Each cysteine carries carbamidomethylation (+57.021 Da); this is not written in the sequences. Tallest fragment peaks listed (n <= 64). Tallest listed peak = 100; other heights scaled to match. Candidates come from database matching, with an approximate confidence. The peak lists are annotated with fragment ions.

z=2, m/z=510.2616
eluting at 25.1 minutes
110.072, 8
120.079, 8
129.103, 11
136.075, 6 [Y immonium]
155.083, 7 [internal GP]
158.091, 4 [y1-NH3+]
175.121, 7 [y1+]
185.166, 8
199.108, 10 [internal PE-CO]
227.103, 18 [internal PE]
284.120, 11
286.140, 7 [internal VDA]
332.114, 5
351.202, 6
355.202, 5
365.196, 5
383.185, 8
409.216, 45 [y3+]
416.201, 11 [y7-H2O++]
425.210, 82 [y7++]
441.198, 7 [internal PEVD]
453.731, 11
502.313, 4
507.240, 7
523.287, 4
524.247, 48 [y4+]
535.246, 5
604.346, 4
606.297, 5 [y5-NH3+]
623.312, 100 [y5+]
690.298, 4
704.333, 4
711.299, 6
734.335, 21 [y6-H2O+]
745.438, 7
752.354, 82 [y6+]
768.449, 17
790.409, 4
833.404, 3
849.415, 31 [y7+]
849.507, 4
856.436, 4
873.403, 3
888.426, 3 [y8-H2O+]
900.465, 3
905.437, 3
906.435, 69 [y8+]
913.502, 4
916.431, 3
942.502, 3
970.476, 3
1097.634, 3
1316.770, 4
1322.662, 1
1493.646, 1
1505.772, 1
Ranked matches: {"LGPEVDAYR": 0.99}
Mods: none
Chemical formula: C45H70N12O15
Monoisotopic mass: 1018.5084 Da
Intensity explained: 74%
Bonds covered: 7 of 8
Neutral mass: 1018.509 Da
Order taken from the database: A7-Y8

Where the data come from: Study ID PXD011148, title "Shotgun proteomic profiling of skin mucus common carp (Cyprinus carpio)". This one is from Cyprinus carpio. Conditions of this sample: material: skin mucus; treatment: Ichthyophthirius multifiliis exposure by cohabitation; time: 9 days post-exposure; group: exposed 9 days. The digest was prepared with trypsin. Acquired on TripleTOF 5600.